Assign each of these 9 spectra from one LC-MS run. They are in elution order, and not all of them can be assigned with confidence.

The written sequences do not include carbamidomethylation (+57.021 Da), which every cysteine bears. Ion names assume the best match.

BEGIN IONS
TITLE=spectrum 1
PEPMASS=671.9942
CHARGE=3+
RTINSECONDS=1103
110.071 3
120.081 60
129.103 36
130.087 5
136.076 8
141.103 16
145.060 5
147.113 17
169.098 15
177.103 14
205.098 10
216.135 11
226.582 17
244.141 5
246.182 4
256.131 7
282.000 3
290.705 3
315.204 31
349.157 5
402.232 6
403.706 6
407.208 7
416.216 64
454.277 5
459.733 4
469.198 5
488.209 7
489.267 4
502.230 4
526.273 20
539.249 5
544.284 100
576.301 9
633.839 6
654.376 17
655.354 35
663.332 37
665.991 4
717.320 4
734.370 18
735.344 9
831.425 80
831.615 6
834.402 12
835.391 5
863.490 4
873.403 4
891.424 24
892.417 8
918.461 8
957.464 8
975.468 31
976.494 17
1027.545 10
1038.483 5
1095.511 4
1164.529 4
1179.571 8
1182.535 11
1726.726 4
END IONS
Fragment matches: 120.081 F immonium | 129.103 y1-H2O | 130.087 y1-NH3 | 141.103 internal PA-CO | 145.060 internal SG | 147.113 y1 | 169.098 internal PA | 177.103 internal GF-CO | 205.098 internal GF | 216.135 b2 | 256.131 internal SPA | 315.204 y3 | 402.232 y4 | 407.208 y9-H2O²⁺ | 416.216 y9²⁺ | 459.733 y10²⁺ | 489.267 y5 | 539.249 b12-H2O²⁺ | 576.301 y6 | 663.332 y7 | 665.991 parent-NH3³⁺ | 717.320 b8-H2O | 734.370 y8 | 831.425 y9 | 834.402 b9 | 873.403 b10-H2O | 891.424 b10 | 918.461 y10 | 957.464 y11-H2O | 975.468 y11 | 1038.483 b11 | 1095.511 b12 | 1164.529 b13-H2O | 1179.571 y13 | 1182.535 b13
Best match: SKNSSSSGVGFGSPASSSSPAK at M+1 (confidence 99%)

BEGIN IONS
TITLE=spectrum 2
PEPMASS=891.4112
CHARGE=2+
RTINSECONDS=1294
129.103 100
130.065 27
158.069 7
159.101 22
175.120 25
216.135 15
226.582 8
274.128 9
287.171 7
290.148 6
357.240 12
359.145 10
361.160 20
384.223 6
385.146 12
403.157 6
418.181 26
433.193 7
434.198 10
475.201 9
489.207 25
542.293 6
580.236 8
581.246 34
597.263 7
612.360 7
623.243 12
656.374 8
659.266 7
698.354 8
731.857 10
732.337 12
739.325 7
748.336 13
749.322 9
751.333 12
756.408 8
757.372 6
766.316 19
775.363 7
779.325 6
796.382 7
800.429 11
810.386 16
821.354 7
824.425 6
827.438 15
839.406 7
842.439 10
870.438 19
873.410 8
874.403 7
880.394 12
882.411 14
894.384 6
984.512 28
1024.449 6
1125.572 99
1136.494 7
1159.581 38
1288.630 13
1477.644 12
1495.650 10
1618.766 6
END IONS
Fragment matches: 175.120 y1 | 287.171 b3 | 290.148 y2 | 384.223 b4 | 434.198 y4 | 542.293 b6 | 580.236 y5-NH3 | 597.263 y5 | 739.325 y14-H2O²⁺ | 748.336 y14²⁺ | 842.439 a10 | 870.438 b10 | 882.411 parent-H2O²⁺ | 894.384 y7-H2O | 1477.644 y14-H2O | 1495.650 y14
Best match: ASKPTGPSGSPW(+31.99)YGSDR (confidence 35%)

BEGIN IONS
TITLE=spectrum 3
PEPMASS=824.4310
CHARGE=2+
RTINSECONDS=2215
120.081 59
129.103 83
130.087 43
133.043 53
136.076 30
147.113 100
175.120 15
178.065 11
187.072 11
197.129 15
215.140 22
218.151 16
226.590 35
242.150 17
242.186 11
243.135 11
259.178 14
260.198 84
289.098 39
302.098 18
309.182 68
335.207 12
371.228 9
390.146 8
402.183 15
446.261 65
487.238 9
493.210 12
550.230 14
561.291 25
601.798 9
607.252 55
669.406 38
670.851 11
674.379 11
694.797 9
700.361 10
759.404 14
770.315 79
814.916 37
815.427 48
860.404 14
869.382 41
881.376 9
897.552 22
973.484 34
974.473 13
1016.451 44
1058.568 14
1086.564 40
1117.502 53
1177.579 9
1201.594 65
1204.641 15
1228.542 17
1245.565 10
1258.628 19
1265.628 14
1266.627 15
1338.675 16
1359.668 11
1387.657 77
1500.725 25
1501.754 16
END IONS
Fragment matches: 129.103 y1-H2O | 130.087 y1-NH3 | 133.043 C(cam) immonium | 147.113 y1 | 187.072 internal GE | 215.140 internal EL-CO | 242.186 y2-H2O | 243.135 internal EL | 260.198 y2 | 302.098 internal DGE | 371.228 y3-H2O | 446.261 y4 | 487.238 b8²⁺ | 561.291 y5 | 674.379 y6 | 700.361 b6 | 759.404 y13²⁺ | 814.916 parent-H2O²⁺ | 815.427 parent-NH3²⁺ | 860.404 b7 | 973.484 b8 | 1058.568 a9 | 1086.564 b9 | 1177.579 y10 | 1201.594 b10 | 1258.628 b11 | 1359.668 a12 | 1387.657 b12 | 1500.725 b13
Best match: EAIRTECLIDGELK at M+1 (confidence 99%)

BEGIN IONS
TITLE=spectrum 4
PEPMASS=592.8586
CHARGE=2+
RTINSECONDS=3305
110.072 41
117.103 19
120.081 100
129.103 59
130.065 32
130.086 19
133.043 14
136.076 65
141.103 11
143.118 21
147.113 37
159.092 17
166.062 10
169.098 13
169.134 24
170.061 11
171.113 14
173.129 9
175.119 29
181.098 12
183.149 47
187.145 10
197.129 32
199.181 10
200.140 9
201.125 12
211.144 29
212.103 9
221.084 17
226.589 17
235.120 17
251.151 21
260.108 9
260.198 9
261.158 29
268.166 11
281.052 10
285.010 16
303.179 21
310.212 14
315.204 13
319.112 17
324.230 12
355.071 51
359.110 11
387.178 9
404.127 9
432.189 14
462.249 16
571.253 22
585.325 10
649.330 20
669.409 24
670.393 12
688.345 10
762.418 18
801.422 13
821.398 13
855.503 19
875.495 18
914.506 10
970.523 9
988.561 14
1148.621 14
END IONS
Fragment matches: 129.103 y1-H2O | 130.086 y1-NH3 | 147.113 y1 | 159.092 W immonium | 169.134 a2 | 197.129 b2 | 261.158 y3 | 310.212 b3 | 649.330 y6 | 762.418 y7 | 875.495 y8
Best match: VPLILGIW(+31.99)GGK (confidence 85%)

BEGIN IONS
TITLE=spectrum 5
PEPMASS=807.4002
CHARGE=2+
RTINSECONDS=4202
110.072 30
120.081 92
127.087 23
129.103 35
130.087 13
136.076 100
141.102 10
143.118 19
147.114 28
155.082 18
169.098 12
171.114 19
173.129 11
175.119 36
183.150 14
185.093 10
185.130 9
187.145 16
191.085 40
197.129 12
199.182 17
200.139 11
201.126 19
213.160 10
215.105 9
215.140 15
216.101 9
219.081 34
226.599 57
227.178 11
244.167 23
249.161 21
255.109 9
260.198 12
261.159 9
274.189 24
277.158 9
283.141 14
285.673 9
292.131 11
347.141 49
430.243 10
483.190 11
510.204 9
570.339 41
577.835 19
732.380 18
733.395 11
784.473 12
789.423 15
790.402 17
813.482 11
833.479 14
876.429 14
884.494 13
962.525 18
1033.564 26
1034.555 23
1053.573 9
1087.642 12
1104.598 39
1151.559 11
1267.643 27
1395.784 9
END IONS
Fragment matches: 129.103 y1-H2O | 130.087 y1-NH3 | 136.076 Y immonium | 147.114 y1 | 155.082 b2-CH4SO | 191.085 a2 | 219.081 b2 | 260.198 y2 | 283.141 b3-CH4SO | 347.141 b3 | 510.204 b4 | 833.479 y6 | 962.525 y7 | 1033.564 y8 | 1104.598 y9
Best match: M(+15.99)AQYAAELW(+31.99)ELLK (confidence 85%)

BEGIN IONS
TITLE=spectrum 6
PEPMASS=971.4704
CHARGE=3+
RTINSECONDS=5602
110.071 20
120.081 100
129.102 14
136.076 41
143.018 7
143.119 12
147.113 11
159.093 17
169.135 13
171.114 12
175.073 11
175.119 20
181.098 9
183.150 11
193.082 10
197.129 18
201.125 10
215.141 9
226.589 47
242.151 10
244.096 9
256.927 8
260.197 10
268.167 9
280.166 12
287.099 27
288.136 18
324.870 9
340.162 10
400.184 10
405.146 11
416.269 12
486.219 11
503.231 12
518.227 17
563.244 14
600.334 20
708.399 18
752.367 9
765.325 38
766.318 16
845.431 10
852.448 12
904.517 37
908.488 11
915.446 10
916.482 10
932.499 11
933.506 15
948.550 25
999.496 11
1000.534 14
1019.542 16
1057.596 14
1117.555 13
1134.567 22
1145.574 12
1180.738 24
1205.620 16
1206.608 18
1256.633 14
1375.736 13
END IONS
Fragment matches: 120.081 F immonium | 129.102 y1-H2O | 136.076 Y immonium | 147.113 y1 | 242.151 internal GLA | 260.197 y2 | 268.167 internal PLG | 287.099 b3 | 340.162 internal PGGQ | 400.184 b4 | 563.244 b5 | 708.399 y6 | 904.517 y8 | 1019.542 y9 | 1117.555 y10-NH3 | 1134.567 y10 | 1205.620 y11
Best match: GNDLYPGGQYFDPLGLADDPVTFAELK (confidence 90%)

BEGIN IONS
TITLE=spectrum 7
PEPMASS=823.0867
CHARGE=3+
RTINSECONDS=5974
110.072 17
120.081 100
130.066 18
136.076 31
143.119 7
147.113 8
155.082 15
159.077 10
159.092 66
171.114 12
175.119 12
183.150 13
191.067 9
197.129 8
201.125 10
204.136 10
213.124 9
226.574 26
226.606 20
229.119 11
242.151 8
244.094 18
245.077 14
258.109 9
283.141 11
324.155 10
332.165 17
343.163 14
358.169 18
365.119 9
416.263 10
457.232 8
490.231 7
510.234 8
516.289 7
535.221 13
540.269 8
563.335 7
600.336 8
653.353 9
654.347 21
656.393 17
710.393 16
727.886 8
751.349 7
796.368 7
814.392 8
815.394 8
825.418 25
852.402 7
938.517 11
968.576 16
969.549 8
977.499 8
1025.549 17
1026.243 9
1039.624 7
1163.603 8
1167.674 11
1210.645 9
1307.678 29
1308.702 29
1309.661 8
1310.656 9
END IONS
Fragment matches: 120.081 F immonium | 175.119 y1 | 242.151 internal GAL | 245.077 b2 | 283.141 internal PGQ | 343.163 internal VDQ | 358.169 b3 | 416.263 y4 | 457.232 b4 | 490.231 internal VDQF | 540.269 b5-H2O | 563.335 y5 | 653.353 b6-H2O | 654.347 y12²⁺ | 710.393 y6 | 727.886 y13²⁺ | 825.418 y7 | 938.517 y8 | 1025.549 y9 | 1210.645 y11 | 1307.678 y12
Best match: EDIVTLVDQFPGQSIDFFGALR (confidence 99%)

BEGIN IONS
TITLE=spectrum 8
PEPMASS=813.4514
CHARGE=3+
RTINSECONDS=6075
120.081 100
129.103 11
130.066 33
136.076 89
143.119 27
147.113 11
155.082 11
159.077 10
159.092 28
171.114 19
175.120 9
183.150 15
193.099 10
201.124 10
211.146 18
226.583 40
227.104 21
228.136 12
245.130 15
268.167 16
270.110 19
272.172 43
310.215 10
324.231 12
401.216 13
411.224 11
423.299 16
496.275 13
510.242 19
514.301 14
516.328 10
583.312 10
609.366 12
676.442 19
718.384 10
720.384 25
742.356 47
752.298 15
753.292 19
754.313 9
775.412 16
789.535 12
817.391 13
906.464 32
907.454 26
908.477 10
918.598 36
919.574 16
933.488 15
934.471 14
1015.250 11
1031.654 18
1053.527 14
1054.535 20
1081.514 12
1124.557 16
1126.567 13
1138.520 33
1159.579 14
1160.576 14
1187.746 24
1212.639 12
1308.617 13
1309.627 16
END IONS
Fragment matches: 120.081 F immonium | 129.103 y1-H2O | 136.076 Y immonium | 147.113 y1 | 159.092 W immonium | 183.150 a2 | 211.146 b2 | 228.136 internal GIG | 310.215 internal PLV | 324.231 b3 | 411.224 y3 | 423.299 b4 | 496.275 internal PGVLE | 609.366 internal PGVLEL | 676.442 b7 | 742.356 y5-H2O | 789.535 b8 | 817.391 y6 | 1031.654 b10 | 1081.514 y8 | 1138.520 y9 | 1187.746 b12 | 1308.617 y11 | 1309.627 y11 13C
Best match: LPLVPGVLELVGIGYTGW(+15.99)FTYK (confidence 70%)

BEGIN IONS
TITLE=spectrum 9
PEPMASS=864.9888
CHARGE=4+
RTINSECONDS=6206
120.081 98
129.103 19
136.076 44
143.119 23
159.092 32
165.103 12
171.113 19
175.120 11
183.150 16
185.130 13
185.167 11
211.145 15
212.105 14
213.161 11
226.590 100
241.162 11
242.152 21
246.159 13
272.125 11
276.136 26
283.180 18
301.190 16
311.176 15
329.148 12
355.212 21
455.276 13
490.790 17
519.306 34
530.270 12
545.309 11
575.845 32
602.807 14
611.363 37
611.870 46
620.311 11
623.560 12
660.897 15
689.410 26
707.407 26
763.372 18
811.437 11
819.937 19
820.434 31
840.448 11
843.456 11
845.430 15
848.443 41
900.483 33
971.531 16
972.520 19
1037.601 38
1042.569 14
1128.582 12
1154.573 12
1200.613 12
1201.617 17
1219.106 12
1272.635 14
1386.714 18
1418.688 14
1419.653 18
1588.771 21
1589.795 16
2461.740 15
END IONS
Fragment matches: 175.120 y1 | 183.150 a2 | 211.145 b2 | 212.105 internal GPG | 242.152 internal AGL | 246.159 y2 | 545.309 y5 | 707.407 b8-H2O | 819.937 y18²⁺ | 820.434 y18²⁺ 13C | 848.443 y19²⁺ | 900.483 y9 | 971.531 y10 | 1037.601 b12 | 1042.569 y11
Best match: PLVSAASVIAAGLAVGLASIGPGVGQGTAAGQAVEGIAR (confidence 90%)

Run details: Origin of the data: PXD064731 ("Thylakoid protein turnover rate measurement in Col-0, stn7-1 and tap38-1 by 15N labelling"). The sample comes from Arabidopsis thaliana. Thylakoid proteins reduced (TCEP), alkylated (iodoacetamide), trypsin in-solution digest, C18 desalting; nano-LC (Ultimate 3000, PepMap C18) on Orbitrap Exploris 240 with a long acetonitrile gradient; 15N metabolic labelling for turnover. Experimental condition: strain: Col-0; genotype: wild type; treatment: 15N metabolic labelling. Proteolytic enzyme: trypsin. Fragmentation: HCD; instrument: Orbitrap Exploris 240.